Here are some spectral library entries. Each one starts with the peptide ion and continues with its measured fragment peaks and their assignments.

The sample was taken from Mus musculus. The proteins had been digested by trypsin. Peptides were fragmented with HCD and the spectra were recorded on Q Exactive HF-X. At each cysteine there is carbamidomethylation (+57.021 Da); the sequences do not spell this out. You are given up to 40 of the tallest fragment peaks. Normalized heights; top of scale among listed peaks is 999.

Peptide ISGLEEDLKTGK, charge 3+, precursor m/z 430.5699
110.072: 196
120.081: 499
129.103: 999 [y1-H2O]
130.087: 192 [y1-NH3]
136.076: 858
143.118: 284
147.113: 408 [y1]
173.129: 410 [a2]
175.119: 773
183.113: 145 [b2-H2O]
183.150: 340
201.123: 188 [b2]
228.134: 184
228.651: 193
229.130: 253
258.145: 146 [b3]
280.130: 197
283.144: 322
290.113: 143
305.183: 191 [y3]
395.231: 318
413.252: 289
416.263: 248
433.227: 179
456.293: 767
483.791: 282
526.272: 150
529.343: 182
545.293: 187 [y10++]
588.810: 350 [y11++]
631.394: 242
632.400: 410
651.310: 345
655.328: 325
661.386: 158 [y6]
689.335: 224
746.442: 259
764.393: 166
790.432: 258 [y7]
919.475: 311 [y8]
Confidence: secure

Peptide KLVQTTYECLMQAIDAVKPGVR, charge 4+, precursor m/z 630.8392
102.056: 191 [E immonium]
104.053: 309 [M immonium]
120.081: 286
129.103: 659
133.043: 389 [C(cam) immonium]
136.076: 634 [Y immonium]
175.120: 167 [y1]
187.145: 155
200.139: 514 [internal VQ-CO]
215.597: 171
227.103: 160
228.135: 283 [internal VQ]
260.107: 166 [internal MQ]
428.264: 491 [y4]
459.247: 278
477.790: 171 [y9++]
508.248: 474
513.311: 437 [y10++]
556.358: 260 [y5]
558.316: 324
568.333: 232 [y11-H2O++]
568.827: 538 [y11-NH3++]
577.339: 522 [y11++]
592.337: 163
642.859: 999 [y12++]
671.403: 467 [b6]
699.402: 329 [y13++]
726.463: 216 [y7]
779.420: 284 [y14++]
789.392: 263
817.904: 220
834.471: 251 [b7]
841.493: 429 [y8]
954.576: 207 [y9]
963.520: 326 [b8]
1015.494: 303
1025.615: 220 [y10]
1032.536: 183
1033.556: 469
1123.541: 202 [b9]
Confidence: secure

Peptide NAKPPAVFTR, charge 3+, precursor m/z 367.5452
102.056: 73
110.072: 181
120.081: 999 [F immonium]
129.102: 414
130.087: 112
136.076: 638
147.113: 170
158.093: 94 [a2]
173.129: 227
175.120: 269 [y1]
176.107: 110
201.124: 100
221.129: 119
240.651: 83
266.150: 158 [internal PPA]
276.167: 160 [y2]
283.144: 88
303.925: 74
304.163: 196
357.250: 121
384.234: 115
394.226: 224 [y7++]
411.236: 80 [b4]
423.235: 619 [y3]
484.287: 108
485.311: 165
503.256: 112
512.264: 200
522.305: 245 [y4]
532.272: 90
533.271: 159
574.354: 77
579.327: 162 [b6]
586.358: 162
593.340: 75 [y5]
612.347: 129
619.308: 103
620.308: 442
690.396: 87 [y6]
790.429: 93
Confidence: secure